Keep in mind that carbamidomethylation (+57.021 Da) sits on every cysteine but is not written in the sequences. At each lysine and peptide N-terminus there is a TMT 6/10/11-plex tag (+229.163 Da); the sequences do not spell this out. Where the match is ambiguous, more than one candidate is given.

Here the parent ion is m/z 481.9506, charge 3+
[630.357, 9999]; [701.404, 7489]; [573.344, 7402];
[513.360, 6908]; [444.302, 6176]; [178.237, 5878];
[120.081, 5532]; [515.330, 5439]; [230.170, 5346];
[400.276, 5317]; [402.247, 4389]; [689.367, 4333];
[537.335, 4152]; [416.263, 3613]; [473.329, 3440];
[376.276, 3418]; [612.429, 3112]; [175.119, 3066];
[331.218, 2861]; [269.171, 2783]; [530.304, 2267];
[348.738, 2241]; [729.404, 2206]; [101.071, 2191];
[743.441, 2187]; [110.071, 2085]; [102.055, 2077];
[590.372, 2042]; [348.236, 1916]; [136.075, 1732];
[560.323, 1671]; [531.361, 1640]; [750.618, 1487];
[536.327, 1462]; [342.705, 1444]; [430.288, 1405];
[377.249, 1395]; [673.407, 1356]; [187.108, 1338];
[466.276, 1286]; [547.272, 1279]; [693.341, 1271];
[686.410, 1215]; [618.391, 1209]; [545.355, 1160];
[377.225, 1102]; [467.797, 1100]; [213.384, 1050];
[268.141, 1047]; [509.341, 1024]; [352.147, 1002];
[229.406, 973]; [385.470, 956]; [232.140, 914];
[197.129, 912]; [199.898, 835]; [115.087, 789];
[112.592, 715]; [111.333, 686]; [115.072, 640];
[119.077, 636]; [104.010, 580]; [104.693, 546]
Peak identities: Q immonium = 101.071, E immonium = 102.055, y1 = 175.119, cleaved tag = 230.170, b1 = 331.218, y3 = 416.263, b2 = 444.302, y4 = 515.330, a3 = 545.355, b3 = 573.344, y5 = 630.357, a4 = 673.407, b4 = 701.404, y6 = 743.441
Peptide call: TLEQIDVIQR 99%
Modifications: only the fixed ones; Theoretical neutral mass: 1442.8296 Da; Measured neutral mass: 1442.830 Da

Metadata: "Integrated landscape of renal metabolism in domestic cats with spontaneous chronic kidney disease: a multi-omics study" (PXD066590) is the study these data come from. Derived from Felis catus. Experimental condition: material: kidney medulla. Enzyme used for proteolysis: trypsin. Acquisition instrument: Orbitrap Fusion Lumos.